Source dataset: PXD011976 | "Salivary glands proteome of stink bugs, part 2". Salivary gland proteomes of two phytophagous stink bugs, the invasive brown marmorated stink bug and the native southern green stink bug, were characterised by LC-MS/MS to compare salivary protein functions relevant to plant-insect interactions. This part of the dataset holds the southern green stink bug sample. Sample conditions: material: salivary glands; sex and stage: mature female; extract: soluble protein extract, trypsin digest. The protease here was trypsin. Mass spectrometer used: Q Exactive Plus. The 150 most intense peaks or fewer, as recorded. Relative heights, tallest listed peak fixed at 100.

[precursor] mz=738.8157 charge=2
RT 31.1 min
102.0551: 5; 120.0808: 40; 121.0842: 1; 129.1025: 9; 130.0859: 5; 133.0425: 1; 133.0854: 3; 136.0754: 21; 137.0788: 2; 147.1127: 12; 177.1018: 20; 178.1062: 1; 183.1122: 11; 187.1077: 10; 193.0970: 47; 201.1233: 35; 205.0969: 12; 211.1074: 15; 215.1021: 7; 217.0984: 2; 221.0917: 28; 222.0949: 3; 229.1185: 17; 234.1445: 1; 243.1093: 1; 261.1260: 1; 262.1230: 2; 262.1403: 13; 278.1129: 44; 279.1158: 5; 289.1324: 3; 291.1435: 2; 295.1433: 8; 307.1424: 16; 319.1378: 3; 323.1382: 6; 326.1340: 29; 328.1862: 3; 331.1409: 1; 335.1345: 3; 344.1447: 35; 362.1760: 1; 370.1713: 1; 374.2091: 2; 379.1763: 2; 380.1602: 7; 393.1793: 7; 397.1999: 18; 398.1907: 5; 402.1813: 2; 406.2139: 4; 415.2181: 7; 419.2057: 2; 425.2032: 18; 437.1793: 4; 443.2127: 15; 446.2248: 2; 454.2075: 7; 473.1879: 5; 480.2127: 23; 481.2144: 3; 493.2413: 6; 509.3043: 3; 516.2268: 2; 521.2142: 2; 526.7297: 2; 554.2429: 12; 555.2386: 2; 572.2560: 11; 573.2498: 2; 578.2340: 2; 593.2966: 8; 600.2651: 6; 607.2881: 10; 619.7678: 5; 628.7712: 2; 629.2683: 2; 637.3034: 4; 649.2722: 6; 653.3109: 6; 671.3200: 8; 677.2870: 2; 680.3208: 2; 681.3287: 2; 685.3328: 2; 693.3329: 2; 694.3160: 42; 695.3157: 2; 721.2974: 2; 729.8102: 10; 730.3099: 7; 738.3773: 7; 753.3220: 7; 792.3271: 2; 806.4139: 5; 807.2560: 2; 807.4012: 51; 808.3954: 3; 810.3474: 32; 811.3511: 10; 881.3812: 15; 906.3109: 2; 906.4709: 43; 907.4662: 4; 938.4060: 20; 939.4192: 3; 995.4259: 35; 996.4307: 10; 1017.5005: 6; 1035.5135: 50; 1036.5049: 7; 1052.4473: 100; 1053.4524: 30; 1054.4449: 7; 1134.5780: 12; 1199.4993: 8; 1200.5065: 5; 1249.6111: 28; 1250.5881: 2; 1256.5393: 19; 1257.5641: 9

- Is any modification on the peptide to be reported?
  Yes, specifically carbamidomethylation on C10.

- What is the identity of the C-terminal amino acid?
  Lysine, written K.

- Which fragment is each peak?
  147.1127 -> y1 +K; 262.1403 -> y2 +D; 393.1793 -> y3 +M; 480.2127 -> y4 +S; 593.2966 -> y5 +L; 753.3220 -> y6 +C(cam); 810.3474 -> y7 +G; 881.3812 -> y8 +A; 938.4060 -> y9 +G; 995.4259 -> y10 +G; 1052.4473 -> y11 +G; 526.7297 -> y11²⁺; 600.2651 -> y12²⁺ +F; 1256.5393 -> y13 +G; 628.7712 -> y13²⁺; 221.0917 -> b2 +GY; 278.1129 -> b3 +G; 129.1025 -> y1-H2O; 130.0859 -> y1-NH3; 619.7678 -> y13-H2O²⁺; 521.2142 -> b6-H2O; 578.2340 -> b7-H2O; 649.2722 -> b8-H2O; 193.0970 -> a2; 729.8102 -> parent-H2O²⁺; 177.1018 -> internal GF-CO; 183.1122 -> internal LS-H2O; 201.1233 -> internal LS; 205.0969 -> internal GF; 243.1093 -> internal GGGA; 319.1378 -> internal GFGG; 331.1409 -> internal GC(cam)L; 402.1813 -> internal AGC(cam)L; 120.0808 -> imm F; 133.0425 -> imm C(cam); 136.0754 -> imm Y; 121.0842 -> imm F 13C; 137.0788 -> imm Y 13C; 178.1062 -> internal GF-CO 13C; 222.0949 -> b2 13C; 279.1158 -> b3 13C; 481.2144 -> y4 13C; 629.2683 -> y13²⁺ 13C; 730.3099 -> parent-H2O²⁺ 13C; 811.3511 -> y7 13C; 996.4307 -> y10 13C; 1053.4524 -> y11 13C

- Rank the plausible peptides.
  GYGFGGGAGC(cam)LSMDK
Assignment confidence: very strong
Apparently also in the isolation window: EVDVEVISNSVC(cam)K [z=2] - 229.1185 -> b2; 307.1424 -> y2; 344.1447 -> b3; 406.2139 -> y3; 443.2127 -> b4; 493.2413 -> y4; 572.2560 -> b5; 607.2881 -> y5; 671.3200 -> b6; 694.3160 -> y6; 807.4012 -> y7; 906.4709 -> y8; 1035.5135 -> y9; 1134.5780 -> y10; 1249.6111 -> y11